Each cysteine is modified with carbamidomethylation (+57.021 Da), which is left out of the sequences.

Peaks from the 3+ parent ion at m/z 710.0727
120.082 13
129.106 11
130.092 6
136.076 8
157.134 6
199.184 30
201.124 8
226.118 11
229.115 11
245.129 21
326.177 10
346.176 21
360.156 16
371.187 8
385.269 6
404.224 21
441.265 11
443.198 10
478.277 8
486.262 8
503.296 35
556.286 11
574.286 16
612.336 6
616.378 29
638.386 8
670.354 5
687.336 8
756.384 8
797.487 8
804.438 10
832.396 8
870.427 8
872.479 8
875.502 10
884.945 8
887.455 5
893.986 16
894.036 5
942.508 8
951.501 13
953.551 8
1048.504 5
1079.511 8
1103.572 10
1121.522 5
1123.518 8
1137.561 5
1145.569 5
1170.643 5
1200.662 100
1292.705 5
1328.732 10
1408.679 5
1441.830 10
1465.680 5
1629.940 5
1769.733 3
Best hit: IIDPFTIKPLDASTIVASAR - 0.90
Modifications: none
Chemical formula: C97H162N24O29
Theoretical neutral mass: 2127.1940 Da
Error: +1.1 ppm
Matched intensity: 49%
Cleavages seen: 7 of 19
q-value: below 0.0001
Precursor neutral mass: 2127.196 Da
Residues whose order the peaks leave open: I1-T6, P9-D11, A12-T14, A17-R20
Ion assignments: 120.082 immonium F, 199.184 a2, 245.129 internal PF, 346.176 internal PFT, 360.156 internal DPF, 404.224 y4, 486.262 y5-NH3, 503.296 y5, 616.378 y6, 875.502 y9, 942.508 y18-H2O^2, 1200.662 y12, 1328.732 y13, 1441.830 y14

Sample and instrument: The specimen is from Cyprinus carpio. Recorded for this sample: material: skin mucus; treatment: Ichthyophthirius multifiliis exposure by cohabitation; time: 9 days post-exposure; group: exposed 9 days. The digestion used trypsin. Data were collected on TripleTOF 5600.